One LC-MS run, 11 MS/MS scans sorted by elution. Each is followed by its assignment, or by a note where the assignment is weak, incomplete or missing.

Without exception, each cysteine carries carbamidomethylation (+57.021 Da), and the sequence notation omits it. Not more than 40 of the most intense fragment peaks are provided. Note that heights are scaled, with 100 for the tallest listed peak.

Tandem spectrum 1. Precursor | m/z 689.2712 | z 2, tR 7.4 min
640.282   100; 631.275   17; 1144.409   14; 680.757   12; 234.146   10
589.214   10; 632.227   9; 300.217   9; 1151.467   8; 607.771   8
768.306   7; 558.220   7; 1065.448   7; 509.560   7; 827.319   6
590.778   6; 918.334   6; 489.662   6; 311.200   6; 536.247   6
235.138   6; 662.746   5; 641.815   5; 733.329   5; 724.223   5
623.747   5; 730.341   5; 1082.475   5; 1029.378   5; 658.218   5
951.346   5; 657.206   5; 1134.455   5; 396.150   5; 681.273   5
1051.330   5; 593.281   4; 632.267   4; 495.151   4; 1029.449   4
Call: KSLS[Phospho]DSESDDSK
Posterior probability: 0.50
Lower-ranked matches: KSLSDS[Phospho]ESDDSK (0.20); KS[Phospho]LSDSESDDSK (0.15)
Species: Homo sapiens
Fragment ions for the leading candidate:
ion	m/z
y2	234.146
prec-H3PO4(2+)	640.282
prec-NH3(2+)	680.757
b7	827.319
y9-H3PO4	951.346
b9	1029.378
b10	1144.409
y11-H3PO4	1151.467

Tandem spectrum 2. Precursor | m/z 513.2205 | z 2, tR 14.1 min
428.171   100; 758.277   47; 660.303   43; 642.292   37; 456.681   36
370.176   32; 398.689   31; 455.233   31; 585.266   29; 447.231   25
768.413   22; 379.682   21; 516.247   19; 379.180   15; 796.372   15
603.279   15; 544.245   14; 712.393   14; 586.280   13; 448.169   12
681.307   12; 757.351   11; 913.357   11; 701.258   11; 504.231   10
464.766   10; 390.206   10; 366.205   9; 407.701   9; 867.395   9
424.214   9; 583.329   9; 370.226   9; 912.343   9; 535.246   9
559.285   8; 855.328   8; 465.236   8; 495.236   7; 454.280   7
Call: LGPGSS[Phospho]GGSAR
Posterior probability: 0.90
Lower-ranked matches: LGPGS[Phospho]SGGSAR (0.05)
Monoisotopic mass: 1024.4339 Da
Share of listed intensity explained: 48%
Species: Homo sapiens
Fragment ions for the leading candidate:
ion	m/z
y9-H3PO4(2+)	379.180
y4	390.206
y9(2+)	428.171
y5	447.231
y10-NH3(2+)	448.169
y10(2+)	456.681
y6-H3PO4	516.247
y7-H3PO4	603.279
y8-H3PO4	660.303
y7	701.258
y9-H3PO4	757.351
y8	758.277
y9	855.328
y10	912.343

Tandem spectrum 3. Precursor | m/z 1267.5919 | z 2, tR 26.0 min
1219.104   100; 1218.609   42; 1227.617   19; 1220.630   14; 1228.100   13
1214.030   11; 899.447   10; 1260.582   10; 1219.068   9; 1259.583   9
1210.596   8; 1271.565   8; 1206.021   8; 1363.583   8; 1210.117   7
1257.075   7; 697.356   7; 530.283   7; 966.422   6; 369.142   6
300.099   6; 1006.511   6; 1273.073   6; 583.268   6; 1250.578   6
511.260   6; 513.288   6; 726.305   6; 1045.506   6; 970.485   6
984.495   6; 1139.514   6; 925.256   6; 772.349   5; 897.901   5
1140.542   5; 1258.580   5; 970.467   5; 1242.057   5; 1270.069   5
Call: RQVEKEET[Phospho]NEIQVVNEEPQR
Posterior probability: 0.60
Fragment ions:
ion	m/z
y4-H2O	511.260
y6	772.349
b7	899.447
y8	970.485
y19-H3PO4(2+)	1140.542
prec-H3PO4(2+)	1218.609
prec-H3PO4(2+)+i	1219.104
prec-H2O(2+)	1258.580

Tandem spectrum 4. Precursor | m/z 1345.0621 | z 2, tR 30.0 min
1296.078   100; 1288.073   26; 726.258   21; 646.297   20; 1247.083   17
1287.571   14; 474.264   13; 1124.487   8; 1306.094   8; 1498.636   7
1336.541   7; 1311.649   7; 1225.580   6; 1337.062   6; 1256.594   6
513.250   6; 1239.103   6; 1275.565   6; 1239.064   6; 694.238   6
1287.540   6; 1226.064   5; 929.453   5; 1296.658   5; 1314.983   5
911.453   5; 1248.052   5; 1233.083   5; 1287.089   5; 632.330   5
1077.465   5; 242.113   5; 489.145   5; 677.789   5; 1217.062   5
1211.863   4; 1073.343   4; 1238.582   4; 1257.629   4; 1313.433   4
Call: TRS[Phospho]WDSSS[Phospho]PVDRPEPEAASPTTR
Posterior probability: 0.15
Lower-ranked matches: TRSWDSS[Phospho]S[Phospho]PVDRPEPEAASPTTR (0.15); T[Phospho]RSWDSSS[Phospho]PVDRPEPEAASPTTR (0.10); TRSWDS[Phospho]SS[Phospho]PVDRPEPEAASPTTR (0.10)
Fragment ions for the leading candidate:
ion	m/z
y4	474.264
b4-H3PO4	513.250
y6	632.330
b5	726.258
y9-H2O	911.453
y9	929.453
y20-NH3(2+)	1124.487
prec-H3PO4(2+)	1296.078
y12	1311.649
prec-NH3(2+)	1336.541

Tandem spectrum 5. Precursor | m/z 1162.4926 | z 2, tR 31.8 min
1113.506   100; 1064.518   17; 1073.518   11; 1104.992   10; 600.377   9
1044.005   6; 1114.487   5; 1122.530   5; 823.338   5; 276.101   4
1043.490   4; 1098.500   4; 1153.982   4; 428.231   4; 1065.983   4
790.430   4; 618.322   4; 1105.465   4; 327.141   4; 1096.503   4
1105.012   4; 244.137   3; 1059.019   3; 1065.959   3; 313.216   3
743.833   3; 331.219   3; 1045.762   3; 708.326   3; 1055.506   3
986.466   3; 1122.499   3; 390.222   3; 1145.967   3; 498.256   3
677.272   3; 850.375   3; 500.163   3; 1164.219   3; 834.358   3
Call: RRDS[Phospho]LDSSTEASGS[Phospho]DVVLGGR
Posterior probability: 0.35
Lower-ranked matches: RRDS[Phospho]LDSSTEAS[Phospho]GSDVVLGGR (0.20); RRDS[Phospho]LDSS[Phospho]TEASGSDVVLGGR (0.10); RRDS[Phospho]LDS[Phospho]STEASGSDVVLGGR (0.10)
Fragment ions for the leading candidate:
ion	m/z
b2	313.216
b3	428.231
y6	600.377
b5	708.326
b6	823.338
prec-H3PO4(2+)	1113.506
prec-NH3(2+)	1153.982

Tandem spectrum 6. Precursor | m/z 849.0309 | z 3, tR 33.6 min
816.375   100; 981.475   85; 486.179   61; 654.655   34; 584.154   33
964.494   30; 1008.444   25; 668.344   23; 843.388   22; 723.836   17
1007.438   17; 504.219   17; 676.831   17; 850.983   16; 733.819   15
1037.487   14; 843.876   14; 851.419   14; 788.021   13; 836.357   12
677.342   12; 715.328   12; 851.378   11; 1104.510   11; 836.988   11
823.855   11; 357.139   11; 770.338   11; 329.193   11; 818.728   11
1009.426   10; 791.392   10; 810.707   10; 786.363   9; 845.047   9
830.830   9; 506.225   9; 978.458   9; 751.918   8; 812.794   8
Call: AS[Phospho]TDEPPADTQGMSIPAQPHASTR
Posterior probability: 0.60
Lower-ranked matches: AST[Phospho]DEPPADTQGMSIPAQPHASTR (0.25)
Species: Homo sapiens
Fragment ions for the leading candidate:
ion	m/z
b4-H3PO4	357.139
b5-H3PO4	486.179
b5	584.154
y6	668.344
y13(2+)	676.831
y15(2+)	791.392
prec-H3PO4(3+)	816.375
y9	964.494
y19(2+)	981.475
b20-H3PO4(2+)	1007.438
y20-NH3(2+)	1037.487

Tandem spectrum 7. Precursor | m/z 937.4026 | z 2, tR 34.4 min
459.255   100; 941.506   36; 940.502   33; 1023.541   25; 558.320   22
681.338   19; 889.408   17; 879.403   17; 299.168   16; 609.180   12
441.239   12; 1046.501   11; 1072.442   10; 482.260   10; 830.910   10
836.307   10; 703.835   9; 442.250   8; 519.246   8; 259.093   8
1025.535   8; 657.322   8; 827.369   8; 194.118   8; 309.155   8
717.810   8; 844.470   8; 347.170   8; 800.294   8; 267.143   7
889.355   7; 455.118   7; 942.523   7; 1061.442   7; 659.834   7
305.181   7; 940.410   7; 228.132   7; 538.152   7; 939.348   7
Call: NLATS[Phospho]ADT[Phospho]PPSTVPGTGK
Posterior probability: 0.50
Lower-ranked matches: NLAT[Phospho]SADT[Phospho]PPSTVPGTGK (0.35)
Species: Homo sapiens
Fragment ions for the leading candidate:
ion	m/z
b2	228.132
b3	299.168
y3	305.181
y5-H2O	441.239
y5	459.255
internal PPSTV	482.260
y6	558.320
b8-H3PO4	836.307
y10	940.502
y10+i	941.506
y11-H3PO4	1023.541

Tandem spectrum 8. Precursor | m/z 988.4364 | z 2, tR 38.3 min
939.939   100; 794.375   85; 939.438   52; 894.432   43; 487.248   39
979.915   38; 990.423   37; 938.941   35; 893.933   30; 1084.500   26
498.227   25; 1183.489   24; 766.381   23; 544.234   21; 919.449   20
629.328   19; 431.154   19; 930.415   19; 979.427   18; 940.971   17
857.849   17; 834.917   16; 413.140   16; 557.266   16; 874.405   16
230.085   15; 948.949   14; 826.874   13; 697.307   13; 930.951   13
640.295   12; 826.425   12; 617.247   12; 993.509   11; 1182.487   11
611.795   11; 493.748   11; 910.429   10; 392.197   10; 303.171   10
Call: NDNSILHPLGTCS[Phospho]PQDK
Posterior probability: 0.80
Lower-ranked matches: NDNSILHPLGT[Phospho]CSPQDK (0.10)
Species: Homo sapiens
Fragment ions for the leading candidate:
ion	m/z
b4-H2O	413.140
b4	431.154
y4	487.248
b9-H2O(2+)	493.748
b5	544.234
b6-NH3	640.295
a7	766.381
b7	794.375
b15(2+)	857.849
b8-NH3	874.405
prec-H3PO4(2+)	939.438
prec-H3PO4(2+)+i	939.939
prec-H2O(2+)	979.427
prec-NH3(2+)	979.915
y10-H3PO4	1084.500
y10	1182.487

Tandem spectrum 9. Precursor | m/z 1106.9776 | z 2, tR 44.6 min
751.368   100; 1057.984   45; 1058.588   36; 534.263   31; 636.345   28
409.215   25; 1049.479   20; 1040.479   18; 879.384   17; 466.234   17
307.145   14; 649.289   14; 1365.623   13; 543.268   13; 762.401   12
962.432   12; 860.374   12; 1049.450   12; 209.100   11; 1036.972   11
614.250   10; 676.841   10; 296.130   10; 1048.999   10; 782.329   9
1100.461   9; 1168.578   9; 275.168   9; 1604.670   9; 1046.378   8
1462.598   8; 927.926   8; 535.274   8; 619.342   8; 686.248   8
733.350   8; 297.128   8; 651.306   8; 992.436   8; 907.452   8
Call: AHSLGGLDPAFTS[Phospho]TEDLNCK
Posterior probability: 0.90
Monoisotopic mass: 2211.9508 Da
Share of listed intensity explained: 55%
Species: Homo sapiens
Fragment ions:
ion	m/z
b2	209.100
b3	296.130
y2	307.145
b4	409.215
b5	466.234
y4	534.263
b7	636.345
y5	649.289
b8-H2O	733.350
b8	751.368
y7	879.384
y8	1046.378
y9-H3PO4	1049.450
prec-H3PO4(2+)	1057.984
y12	1462.598

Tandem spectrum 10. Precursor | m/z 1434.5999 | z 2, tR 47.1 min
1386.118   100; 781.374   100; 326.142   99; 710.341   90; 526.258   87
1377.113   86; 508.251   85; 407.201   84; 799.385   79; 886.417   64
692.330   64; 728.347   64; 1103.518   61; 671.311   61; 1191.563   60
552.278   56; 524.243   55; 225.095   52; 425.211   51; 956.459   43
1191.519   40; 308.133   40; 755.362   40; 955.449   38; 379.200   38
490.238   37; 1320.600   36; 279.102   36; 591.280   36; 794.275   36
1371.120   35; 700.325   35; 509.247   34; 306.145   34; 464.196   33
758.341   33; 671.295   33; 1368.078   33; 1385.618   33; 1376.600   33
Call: SHTVTTTASSFAENFS[Phospho]TSSSSFAYDR
Posterior probability: 0.30
Lower-ranked matches: SHTVTTTASSFAENFSTS[Phospho]SSSFAYDR (0.20); SHTVTTTASSFAENFSTSS[Phospho]SSFAYDR (0.15); SHTVTTTASSFAENFSTSSS[Phospho]SFAYDR (0.15)
Fragment ions for the leading candidate:
ion	m/z
b2	225.095
internal SFA	306.145
b3-H2O	308.133
b3	326.142
b4-H2O	407.201
b4	425.211
b5-H2O	508.251
y4	524.243
b5	526.258
y5	671.311
b7-H2O	710.341
b7	728.347
y6	758.341
b8-H2O	781.374
b8	799.385
b9	886.417
b10-H2O	955.449
b10-H2O+i	956.459
b12	1191.563
b13	1320.600
prec-H3PO4(2+)	1385.618
prec-H3PO4(2+)+i	1386.118

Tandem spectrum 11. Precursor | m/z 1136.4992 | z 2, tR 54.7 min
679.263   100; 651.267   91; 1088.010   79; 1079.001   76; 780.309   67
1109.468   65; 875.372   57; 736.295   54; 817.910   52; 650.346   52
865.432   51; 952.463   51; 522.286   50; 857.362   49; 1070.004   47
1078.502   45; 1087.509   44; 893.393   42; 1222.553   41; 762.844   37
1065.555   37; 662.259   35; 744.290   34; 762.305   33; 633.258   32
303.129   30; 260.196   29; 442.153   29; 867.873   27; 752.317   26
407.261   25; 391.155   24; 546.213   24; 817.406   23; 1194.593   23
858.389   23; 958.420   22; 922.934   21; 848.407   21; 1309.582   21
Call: EDISDHTLS[Phospho]ELSNTQDFLK
Posterior probability: 0.35
Lower-ranked matches: EDISDHT[Phospho]LSELSNTQDFLK (0.30); EDIS[Phospho]DHTLSELSNTQDFLK (0.30)
Species: Homo sapiens
Fragment ions for the leading candidate:
ion	m/z
y2	260.196
internal SNT	303.129
internal QDF	391.155
y3	407.261
y4	522.286
y5	650.346
b6-H2O	679.263
b14-H3PO4(2+)	762.844
b7-H2O	780.309
y7-NH3	848.407
y7	865.432
b8-H2O	893.393
y8	952.463
y9	1065.555
prec-H3PO4(2+)	1087.509
prec-H3PO4(2+)+i	1088.010
b10-H3PO4	1109.468
y10	1194.593
b11-H3PO4	1222.553
b12-H3PO4	1309.582

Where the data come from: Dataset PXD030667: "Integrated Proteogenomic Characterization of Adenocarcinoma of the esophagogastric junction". The biological material was derived from Homo sapiens. The enzyme used for digestion was trypsin. Instrument = autoflex.